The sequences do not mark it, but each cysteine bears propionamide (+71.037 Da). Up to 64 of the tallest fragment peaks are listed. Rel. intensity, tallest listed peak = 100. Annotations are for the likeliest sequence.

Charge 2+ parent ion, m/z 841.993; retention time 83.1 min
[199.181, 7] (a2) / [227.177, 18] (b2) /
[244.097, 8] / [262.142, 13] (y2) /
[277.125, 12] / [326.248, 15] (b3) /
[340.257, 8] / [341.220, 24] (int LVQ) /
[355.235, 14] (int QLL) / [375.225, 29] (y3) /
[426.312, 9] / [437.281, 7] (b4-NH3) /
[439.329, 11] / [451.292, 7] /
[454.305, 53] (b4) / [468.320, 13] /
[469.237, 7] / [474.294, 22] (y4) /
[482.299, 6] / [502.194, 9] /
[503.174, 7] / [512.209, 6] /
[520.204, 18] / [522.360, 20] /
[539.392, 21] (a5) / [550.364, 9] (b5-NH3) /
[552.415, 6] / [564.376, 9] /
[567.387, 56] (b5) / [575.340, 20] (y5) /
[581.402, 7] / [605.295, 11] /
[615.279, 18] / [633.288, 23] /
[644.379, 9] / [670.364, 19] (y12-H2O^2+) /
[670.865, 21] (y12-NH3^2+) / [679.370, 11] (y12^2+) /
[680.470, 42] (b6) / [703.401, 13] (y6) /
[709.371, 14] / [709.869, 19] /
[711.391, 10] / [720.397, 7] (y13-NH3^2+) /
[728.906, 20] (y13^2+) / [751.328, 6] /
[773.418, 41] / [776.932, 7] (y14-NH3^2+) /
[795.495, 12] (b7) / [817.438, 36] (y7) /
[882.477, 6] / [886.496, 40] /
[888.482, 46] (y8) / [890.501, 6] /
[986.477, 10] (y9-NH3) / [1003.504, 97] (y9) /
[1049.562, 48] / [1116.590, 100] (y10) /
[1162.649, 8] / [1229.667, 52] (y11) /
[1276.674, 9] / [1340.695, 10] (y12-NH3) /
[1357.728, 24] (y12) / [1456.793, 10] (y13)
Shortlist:
1. LLVQLLDANQTVLDK, probability 0.99
Mods: none | Explained intensity: 66% | Backbone bonds with an ion: 12 of 14 | Organism: Homo sapiens
Probable second peptide in the scan: EFENLYIENLELR (2+), giving b4 520.20, b5 633.29, y6 773.42, y7 886.50, y8 1049.56, y9 1162.65

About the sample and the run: Taxon: Homo sapiens. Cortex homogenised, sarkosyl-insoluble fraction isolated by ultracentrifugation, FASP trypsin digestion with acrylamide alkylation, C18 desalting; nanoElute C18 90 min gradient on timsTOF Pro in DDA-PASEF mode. Protease used: trypsin. Which instrument? timsTOF Pro.